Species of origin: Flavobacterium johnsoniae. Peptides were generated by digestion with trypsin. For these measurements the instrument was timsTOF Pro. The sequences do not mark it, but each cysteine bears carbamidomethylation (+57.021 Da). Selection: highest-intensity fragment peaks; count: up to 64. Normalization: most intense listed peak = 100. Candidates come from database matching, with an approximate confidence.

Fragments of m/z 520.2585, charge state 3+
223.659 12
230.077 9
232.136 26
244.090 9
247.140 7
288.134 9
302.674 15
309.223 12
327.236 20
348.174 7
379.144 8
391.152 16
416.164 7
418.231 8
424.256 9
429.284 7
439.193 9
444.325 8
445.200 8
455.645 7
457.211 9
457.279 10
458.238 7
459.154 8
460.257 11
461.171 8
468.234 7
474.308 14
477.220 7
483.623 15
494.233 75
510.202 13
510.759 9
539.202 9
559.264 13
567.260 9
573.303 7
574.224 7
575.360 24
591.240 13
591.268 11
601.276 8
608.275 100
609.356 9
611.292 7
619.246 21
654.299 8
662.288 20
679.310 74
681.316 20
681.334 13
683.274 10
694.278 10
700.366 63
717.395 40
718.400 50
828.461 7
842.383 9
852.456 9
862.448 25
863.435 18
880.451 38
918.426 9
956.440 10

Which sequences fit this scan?
* KVVFENYANFDGR | 99%

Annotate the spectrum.
232.136 y2 | 244.090 EN internal | 309.223 b3-H2O | 327.236 b3 | 457.279 b4-NH3 | 474.308 b4 | 494.233 y4 | 591.240 y5-NH3 | 608.275 y5 | 662.288 y6-NH3 | 679.310 y6 | 700.366 b6-NH3 | 717.395 b6 | 842.383 y7 | 852.456 a7 | 862.448 b7-H2O | 863.435 b7-NH3 | 880.451 b7 | 956.440 y8

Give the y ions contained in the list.
y2, y4, y5, y6, y7 and y8.

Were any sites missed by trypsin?
1 left uncut: after K1.

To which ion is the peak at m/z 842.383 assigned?
You are looking at y7 at m/z 842.383, which corresponds to the last 7 residues (YANFDGR), charge 1+.